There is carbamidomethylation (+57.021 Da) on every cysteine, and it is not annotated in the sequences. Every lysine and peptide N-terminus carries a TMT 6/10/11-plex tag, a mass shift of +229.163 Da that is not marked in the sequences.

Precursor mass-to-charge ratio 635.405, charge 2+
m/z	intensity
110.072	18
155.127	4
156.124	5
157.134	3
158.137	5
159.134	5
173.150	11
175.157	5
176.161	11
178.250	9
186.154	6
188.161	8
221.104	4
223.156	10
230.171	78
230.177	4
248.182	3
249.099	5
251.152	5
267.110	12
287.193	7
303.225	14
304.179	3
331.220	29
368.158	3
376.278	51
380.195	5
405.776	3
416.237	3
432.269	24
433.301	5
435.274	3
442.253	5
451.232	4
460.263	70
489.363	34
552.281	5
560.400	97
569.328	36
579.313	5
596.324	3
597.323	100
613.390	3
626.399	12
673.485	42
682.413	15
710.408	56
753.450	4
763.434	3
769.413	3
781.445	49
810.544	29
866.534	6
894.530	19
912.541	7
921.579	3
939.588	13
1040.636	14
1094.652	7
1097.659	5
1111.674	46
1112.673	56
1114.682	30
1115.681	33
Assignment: TEHIALK, probability 99%
PTMs: only the fixed ones
Chemical formula: C52[13C]8H102N12[15N]2O15
Share of listed intensity explained: 73%
Bond coverage: 6 of 6
Protein match: Probable septum site-determining protein MinC (minC, B8FUT2)
Location: 4-10
Species: Desulfitobacterium hafniense
Stretches of unproven order: none
Marked peaks:
110.072	18	immonium H
155.127	4	n/a
156.124	5	n/a
157.134	3	n/a
158.137	5	n/a
159.134	5	n/a
173.150	11	n/a
175.157	5	n/a
176.161	11	n/a
178.250	9	n/a
186.154	6	n/a
188.161	8	n/a
221.104	4	n/a
223.156	10	int(HI-CO)
230.171	78	intact tag
230.177	4	n/a
248.182	3	n/a
249.099	5	int(EH-H2O)
251.152	5	int(HI)
267.110	12	int(EH)
287.193	7	n/a
303.225	14	a1
304.179	3	n/a
331.220	29	b1
368.158	3	n/a
376.278	51	y1
380.195	5	int(EHI)
405.776	3	y5^2+
416.237	3	n/a
432.269	24	a2
433.301	5	n/a
435.274	3	int(HIAL)
442.253	5	b2-H2O
451.232	4	int(EHIA)
460.263	70	b2
489.363	34	y2
552.281	5	n/a
560.400	97	y3
569.328	36	a3
579.313	5	b3-H2O
596.324	3	n/a
597.323	100	b3
613.390	3	n/a
626.399	12	precursor-H2O^2+
673.485	42	y4
682.413	15	a4
710.408	56	b4
753.450	4	a5
763.434	3	b5-H2O
769.413	3	n/a
781.445	49	b5
810.544	29	y5
866.534	6	a6
894.530	19	b6
912.541	7	n/a
921.579	3	y6-H2O
939.588	13	y6
1040.636	14	n/a
1094.652	7	n/a
1097.659	5	n/a
1111.674	46	n/a
1112.673	56	n/a
1114.682	30	n/a
1115.681	33	n/a

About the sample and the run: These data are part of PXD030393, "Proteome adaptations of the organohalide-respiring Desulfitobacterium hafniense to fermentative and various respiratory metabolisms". Origin (species): Desulfitobacterium hafniense DCB-2. Sample details: strain: DCB-2; material: cells; extract: OFF-Gel peptide fraction; fraction: 09. The proteins had been digested by trypsin. The spectra come from Orbitrap Fusion Lumos, and fragmentation was by HCD.